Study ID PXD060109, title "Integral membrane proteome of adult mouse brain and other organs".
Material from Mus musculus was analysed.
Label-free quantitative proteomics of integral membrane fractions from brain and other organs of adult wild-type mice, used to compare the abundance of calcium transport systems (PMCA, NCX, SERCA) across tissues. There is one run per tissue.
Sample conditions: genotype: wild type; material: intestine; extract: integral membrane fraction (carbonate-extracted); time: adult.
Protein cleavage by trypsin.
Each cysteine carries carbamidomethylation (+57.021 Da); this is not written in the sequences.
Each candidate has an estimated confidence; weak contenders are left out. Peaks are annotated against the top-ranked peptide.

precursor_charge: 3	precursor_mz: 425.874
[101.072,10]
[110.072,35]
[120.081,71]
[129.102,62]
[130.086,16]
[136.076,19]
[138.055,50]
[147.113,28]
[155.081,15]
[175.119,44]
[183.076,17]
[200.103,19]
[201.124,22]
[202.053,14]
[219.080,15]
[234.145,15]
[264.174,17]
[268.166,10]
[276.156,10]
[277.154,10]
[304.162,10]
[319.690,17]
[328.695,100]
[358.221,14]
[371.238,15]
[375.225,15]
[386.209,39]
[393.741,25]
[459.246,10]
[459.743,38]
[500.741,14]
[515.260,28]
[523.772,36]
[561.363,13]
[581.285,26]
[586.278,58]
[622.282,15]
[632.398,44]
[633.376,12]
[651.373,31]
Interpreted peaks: 175.119 = y1 +R; 371.238 = y3 +PV; 264.174 = y4²⁺ +R; 328.695 = y5²⁺ +E; 386.209 = y6²⁺ +D; 459.743 = y7²⁺ +F; 523.772 = y8²⁺ +Q; 581.285 = y9²⁺ +D; 319.690 = y5-H2O²⁺; 515.260 = y8-NH3²⁺; 101.072 = imm Q; 120.081 = imm F
Match: NDQFDERPVR, probability 99%
Modifications: none | Calculated mass: 1274.6004 Da | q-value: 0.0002 | Protein match: Phosphatidylinositol N-acetylglucosaminyltransferase subunit Q (Pigq, Q9QYT7) | Taxon: Mus musculus